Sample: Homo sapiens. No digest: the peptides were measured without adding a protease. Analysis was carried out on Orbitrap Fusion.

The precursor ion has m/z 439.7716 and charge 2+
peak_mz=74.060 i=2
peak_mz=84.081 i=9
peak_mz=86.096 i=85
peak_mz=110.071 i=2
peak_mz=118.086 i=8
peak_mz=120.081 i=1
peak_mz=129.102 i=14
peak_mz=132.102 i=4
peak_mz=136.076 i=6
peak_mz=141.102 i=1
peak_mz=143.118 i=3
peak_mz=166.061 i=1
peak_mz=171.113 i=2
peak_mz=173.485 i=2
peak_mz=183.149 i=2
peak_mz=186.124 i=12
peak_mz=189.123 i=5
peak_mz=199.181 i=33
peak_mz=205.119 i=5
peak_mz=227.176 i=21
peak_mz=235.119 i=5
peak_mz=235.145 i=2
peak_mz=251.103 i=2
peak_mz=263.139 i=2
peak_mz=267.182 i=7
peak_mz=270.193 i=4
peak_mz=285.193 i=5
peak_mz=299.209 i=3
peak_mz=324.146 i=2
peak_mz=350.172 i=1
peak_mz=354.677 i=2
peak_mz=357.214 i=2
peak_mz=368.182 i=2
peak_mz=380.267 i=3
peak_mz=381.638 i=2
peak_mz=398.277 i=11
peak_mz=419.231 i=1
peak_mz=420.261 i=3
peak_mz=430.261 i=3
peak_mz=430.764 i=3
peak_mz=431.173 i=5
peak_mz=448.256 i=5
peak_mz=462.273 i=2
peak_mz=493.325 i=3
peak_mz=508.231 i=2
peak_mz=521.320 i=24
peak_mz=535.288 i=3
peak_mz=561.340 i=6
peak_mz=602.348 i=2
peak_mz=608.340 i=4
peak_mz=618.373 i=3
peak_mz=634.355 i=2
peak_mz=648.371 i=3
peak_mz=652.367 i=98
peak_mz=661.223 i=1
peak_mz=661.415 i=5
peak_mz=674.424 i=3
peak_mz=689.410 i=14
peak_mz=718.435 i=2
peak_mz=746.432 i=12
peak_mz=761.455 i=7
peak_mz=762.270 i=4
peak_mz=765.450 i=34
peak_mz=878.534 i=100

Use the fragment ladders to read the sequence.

For precursor m/z 439.7716 and charge 2+: neutral mass 877.529 Da.

The y ladder begins at 19.018 (water plus a proton) and is read from the C-terminus:
y1 118.086: +99.068 = V
y2 205.119: +87.033 = S
y3 368.182: +163.063 = Y
y(n) 652.367: +284.185 = perhaps K + R (order unknown)
y(n) 765.450: +113.083 = L/I
The whole peptide (MH+) lies 113.09 above the last y ion, matching L/I

b fragments, read from the N-terminus, starting with one proton (1.007):
b2 227.176: +226.169 = tentatively L/I + L/I
b(n) 674.424: +447.248 = a gap of unknown composition
b(n) 761.455: +87.031 = S
MH+ - H2O - last b ion: 99.07 = V

Combined: LL{284.185}YSV. These steps give only the mass of each gap. I and L are not distinguished.

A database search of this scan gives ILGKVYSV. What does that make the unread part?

The gap of 284.185 is GKV, calculated 284.185.
The peptide's calculated mass is 877.527 Da.

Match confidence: near certain, 99%
Assignments: [(118.09, "y1+"), (205.12, "y2+"), (368.18, "y3+"), (652.37, "y6+"), (765.45, "y7+"), (227.18, "b2+"), (674.42, "b6+"), (761.46, "b7+"), (350.17, "y3-H2O+"), (634.36, "y6-H2O+"), (199.18, "a2+"), (430.76, "p-H2O++"), (878.53, "p+"), (143.12, "int LG-CO"), (171.11, "int LG"), (186.12, "int GK"), (235.15, "int VY-CO"), (251.10, "int YS"), (263.14, "int VY"), (285.19, "int GKV"), (299.21, "int LGK"), (398.28, "int LGKV"), (448.26, "int GKVY"), (84.08, "Imm-K-NH3"), (86.10, "Imm-L/I"), (136.08, "Imm-Y")]
Likely also present: RLPPGPAGL (2+, m/z 439.27): y1+ 132.10, y2+ 189.12, b2+ 270.19, y4+ 357.21, b5+ 521.32, y7+ 608.34, b6+ 618.37, b7+ 689.41, b8+ 746.43